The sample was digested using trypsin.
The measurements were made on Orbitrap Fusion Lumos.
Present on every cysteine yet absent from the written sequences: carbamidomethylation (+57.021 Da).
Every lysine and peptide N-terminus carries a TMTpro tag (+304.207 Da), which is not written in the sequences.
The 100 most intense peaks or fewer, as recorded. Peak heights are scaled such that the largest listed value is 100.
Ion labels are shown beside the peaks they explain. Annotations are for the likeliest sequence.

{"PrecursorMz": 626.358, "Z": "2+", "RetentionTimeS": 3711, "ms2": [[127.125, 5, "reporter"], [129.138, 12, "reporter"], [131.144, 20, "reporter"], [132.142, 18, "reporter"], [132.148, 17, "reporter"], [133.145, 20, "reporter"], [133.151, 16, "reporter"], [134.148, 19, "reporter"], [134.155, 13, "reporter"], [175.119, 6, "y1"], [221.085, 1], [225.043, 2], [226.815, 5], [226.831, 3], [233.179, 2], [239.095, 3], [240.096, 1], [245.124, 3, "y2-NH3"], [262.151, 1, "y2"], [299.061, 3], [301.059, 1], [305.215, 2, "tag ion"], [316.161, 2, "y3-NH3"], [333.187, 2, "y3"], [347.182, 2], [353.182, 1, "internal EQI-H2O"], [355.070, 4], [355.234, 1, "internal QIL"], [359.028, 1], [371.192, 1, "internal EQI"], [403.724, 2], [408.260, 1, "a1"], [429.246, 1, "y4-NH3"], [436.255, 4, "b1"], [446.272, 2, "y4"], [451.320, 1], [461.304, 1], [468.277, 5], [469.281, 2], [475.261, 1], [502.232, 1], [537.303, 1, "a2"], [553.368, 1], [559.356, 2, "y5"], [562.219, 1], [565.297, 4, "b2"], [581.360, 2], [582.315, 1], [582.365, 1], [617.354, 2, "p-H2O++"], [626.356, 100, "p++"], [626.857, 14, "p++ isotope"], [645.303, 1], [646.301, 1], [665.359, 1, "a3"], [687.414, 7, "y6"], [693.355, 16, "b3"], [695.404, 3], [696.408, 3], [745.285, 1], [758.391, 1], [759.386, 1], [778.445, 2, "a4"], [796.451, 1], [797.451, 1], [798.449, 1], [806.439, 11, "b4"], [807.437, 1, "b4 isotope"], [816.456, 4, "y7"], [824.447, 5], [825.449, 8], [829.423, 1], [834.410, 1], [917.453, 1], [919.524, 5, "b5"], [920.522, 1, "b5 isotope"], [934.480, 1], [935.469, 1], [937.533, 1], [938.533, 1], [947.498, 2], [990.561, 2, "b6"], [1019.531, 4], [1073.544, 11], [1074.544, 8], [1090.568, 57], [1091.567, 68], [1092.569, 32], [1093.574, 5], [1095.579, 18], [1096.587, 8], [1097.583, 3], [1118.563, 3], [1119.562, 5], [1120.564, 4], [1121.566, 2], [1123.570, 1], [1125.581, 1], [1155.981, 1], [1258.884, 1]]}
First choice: MEQILASR
Probability: 99%
Chemical formula: C47[13C]7H95N13[15N]2O16S
Calculated monoisotopic mass: 1250.6977 Da
Matched intensity: 52%
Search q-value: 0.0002
Neutral mass: 1250.701 Da